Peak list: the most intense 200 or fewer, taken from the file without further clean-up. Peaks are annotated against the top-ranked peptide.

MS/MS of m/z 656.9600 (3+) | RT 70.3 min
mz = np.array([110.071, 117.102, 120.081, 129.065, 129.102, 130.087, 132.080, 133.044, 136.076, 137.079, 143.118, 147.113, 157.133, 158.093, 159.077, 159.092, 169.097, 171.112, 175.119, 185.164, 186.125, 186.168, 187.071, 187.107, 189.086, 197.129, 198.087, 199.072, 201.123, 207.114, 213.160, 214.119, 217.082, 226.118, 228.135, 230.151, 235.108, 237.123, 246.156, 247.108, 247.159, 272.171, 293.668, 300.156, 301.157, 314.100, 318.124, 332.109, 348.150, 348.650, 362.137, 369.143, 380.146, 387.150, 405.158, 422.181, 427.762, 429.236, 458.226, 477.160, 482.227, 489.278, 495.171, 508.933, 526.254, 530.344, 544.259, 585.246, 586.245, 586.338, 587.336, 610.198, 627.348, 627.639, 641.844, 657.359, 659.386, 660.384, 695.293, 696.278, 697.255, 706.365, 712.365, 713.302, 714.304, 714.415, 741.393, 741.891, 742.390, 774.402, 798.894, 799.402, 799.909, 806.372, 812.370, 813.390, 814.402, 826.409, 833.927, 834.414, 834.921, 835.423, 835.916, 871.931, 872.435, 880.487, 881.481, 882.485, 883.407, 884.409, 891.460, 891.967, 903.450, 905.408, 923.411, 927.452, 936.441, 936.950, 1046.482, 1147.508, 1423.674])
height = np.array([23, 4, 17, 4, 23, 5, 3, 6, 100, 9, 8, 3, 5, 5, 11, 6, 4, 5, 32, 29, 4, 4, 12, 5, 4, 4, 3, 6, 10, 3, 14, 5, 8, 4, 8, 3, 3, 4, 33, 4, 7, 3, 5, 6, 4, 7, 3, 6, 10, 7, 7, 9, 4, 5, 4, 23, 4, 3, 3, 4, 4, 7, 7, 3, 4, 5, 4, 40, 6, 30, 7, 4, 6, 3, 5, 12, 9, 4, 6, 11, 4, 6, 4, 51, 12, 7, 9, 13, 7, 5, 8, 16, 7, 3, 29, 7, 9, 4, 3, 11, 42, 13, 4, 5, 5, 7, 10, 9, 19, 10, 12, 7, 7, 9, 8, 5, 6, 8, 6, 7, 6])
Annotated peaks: 136.076 is imm. Y | 713.302 is y5 | 585.246 is y4 | 175.119 is y1 | 812.370 is y6 | 185.164 is a2 | 422.181 is y3 | 883.407 is y7 | 213.160 is b2 | 714.304 is y5 M+1 | 696.278 is y5-NH3 | 884.409 is y7 M+1 | 348.150 is y5-H2O++ | 137.079 is imm. Y M+1 | 923.411 is b8 | 348.650 is y5-H2O++ M+1 | 495.171 is internal-DTDY | 1147.508 is y9 | 314.100 is internal-DTD-H2O | 362.137 is internal-TDY-H2O | 332.109 is internal-DTD | 133.044 is imm. C(cam) | 586.245 is y14+++ | 1046.482 is y8 | 695.293 is y5-H2O | 158.093 is y1-NH3 | 380.146 is internal-TDY | 544.259 is b5 | 526.254 is b5-H2O | 405.158 is y3-NH3 | 186.168 is a2 M+1 | 318.124 is y2-NH3 | 429.236 is b4
Potential peptides:
  IVDTDYDTYAVQYSC[Carbamidomethyl]R (almost certain, 99%)
Modifications: carbamidomethylation on C15 | Chemical formula: C85H125N21O31S | Bond coverage: 11 of 15 | From protein: Retinol-binding protein 4 (RBP4, P02753) | Location: 124-139 | Taxon: Homo sapiens | Measured neutral mass: 1967.858 Da | Specificity: one end was not made by the enzyme | Stretches of unproven order: I1-V2, D3-T4, Y6-D7, S14-C15

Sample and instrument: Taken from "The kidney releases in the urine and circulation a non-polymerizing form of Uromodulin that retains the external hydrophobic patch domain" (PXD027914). This one is from Homo sapiens. Recorded for this sample: material: urine; method: Orbitrap Exploris 480, FAIMS 3 compensation voltages, 180 min gradient. The proteins had been digested by trypsin. Which fragmentation method? HCD.